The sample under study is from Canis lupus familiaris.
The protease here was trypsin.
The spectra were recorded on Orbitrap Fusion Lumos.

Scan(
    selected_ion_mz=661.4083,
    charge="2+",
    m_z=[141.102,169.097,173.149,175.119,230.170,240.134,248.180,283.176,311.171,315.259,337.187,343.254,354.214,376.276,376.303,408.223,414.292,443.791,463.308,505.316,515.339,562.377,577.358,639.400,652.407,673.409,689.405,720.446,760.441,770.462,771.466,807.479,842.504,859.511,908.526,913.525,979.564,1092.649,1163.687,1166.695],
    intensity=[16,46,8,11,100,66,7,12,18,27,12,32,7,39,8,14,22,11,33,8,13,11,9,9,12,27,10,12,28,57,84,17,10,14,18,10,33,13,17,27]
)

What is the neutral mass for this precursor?
(m/z − 1.00728) × 2 = 1320.802 Da.

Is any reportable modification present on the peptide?
Yes - a TMT 6/10/11-plex tag on the N-terminus and a TMT 6/10/11-plex tag on K9.

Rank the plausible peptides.
[+229.1629]-IATSSAVSK[+229.1629] (0.99)

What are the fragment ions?
230.170 intact tag
376.276 y1+
463.308 y2+
979.564 y8+
343.254 b1+
760.441 b6+
315.259 a1+
414.292 b2+
908.526 y7+
807.479 y6+
859.511 b7+
515.339 b3+
720.446 y5+
652.407 parent-H2O++
562.377 y3+
689.405 b5+

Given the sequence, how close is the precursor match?
A theoretical m/z of 661.4082 puts the error at +0.1 ppm.

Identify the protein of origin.
Vacuolar protein sorting-associated protein 35 (VPS35, A0A8C0NC57), residues 388 to 396.

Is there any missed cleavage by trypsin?
No site was missed.

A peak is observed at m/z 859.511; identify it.
m/z: 859.511 | Ion: b7+ | Description: the first 7 residues (IATSSAV), charge 1+